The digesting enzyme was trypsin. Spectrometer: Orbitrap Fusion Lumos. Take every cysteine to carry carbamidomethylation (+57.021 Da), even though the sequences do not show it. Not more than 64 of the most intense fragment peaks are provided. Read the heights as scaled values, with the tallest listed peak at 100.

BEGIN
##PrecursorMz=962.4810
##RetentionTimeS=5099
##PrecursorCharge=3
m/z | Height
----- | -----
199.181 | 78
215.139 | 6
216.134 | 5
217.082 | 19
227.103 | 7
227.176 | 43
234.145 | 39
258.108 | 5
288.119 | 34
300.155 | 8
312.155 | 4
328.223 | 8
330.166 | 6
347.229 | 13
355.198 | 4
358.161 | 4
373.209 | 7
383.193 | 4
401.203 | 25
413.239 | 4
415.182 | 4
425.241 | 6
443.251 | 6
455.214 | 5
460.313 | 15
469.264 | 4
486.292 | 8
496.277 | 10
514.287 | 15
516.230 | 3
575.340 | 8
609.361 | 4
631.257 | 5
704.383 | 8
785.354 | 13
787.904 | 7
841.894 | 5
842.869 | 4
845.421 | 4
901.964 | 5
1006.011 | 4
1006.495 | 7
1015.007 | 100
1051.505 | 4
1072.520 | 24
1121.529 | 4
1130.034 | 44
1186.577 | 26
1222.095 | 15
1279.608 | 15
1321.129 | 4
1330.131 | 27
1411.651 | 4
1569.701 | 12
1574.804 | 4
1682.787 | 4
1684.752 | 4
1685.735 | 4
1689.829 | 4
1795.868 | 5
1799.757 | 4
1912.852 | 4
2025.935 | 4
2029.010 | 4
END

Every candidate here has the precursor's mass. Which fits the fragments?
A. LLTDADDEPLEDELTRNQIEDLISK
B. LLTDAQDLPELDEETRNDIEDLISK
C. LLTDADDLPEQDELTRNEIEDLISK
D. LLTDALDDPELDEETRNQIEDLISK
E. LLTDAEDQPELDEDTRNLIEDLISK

Option D. Matches among the b and y ions: 15 for A, 13 for B, 16 for C, 22 for D and 14 for E.

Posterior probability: 99%
What each peak is: a2 at 199.181, internal LT at 215.139, y2-H2O at 216.134, internal TD at 217.082, internal PE at 227.103, b2 at 227.176, y2 at 234.145, internal TDA at 288.119, internal DAL at 300.155, internal LTD-H2O at 312.155, b3 at 328.223, internal LTD at 330.166, y3 at 347.229, internal ELD at 358.161, internal LTDA at 401.203, internal DALD at 415.182, b4-H2O at 425.241, b4 at 443.251, internal DPEL at 455.214, y4 at 460.313, a5 at 486.292, b5-H2O at 496.277, b5 at 514.287, y5 at 575.340, b6-H2O at 609.361, y6 at 704.383, y13^2 at 787.904, y14^2 at 845.421, y15^2 at 901.964, y17-H2O^2 at 1006.011, y17-NH3^2 at 1006.495, y17^2 at 1015.007, y18^2 at 1072.520, y19-NH3^2 at 1121.529, y19^2 at 1130.034, y20^2 at 1186.577, y21^2 at 1222.095, y22^2 at 1279.608, y23-H2O^2 at 1321.129, y23^2 at 1330.131, y13 at 1574.804, y14 at 1689.829, y17 at 2029.010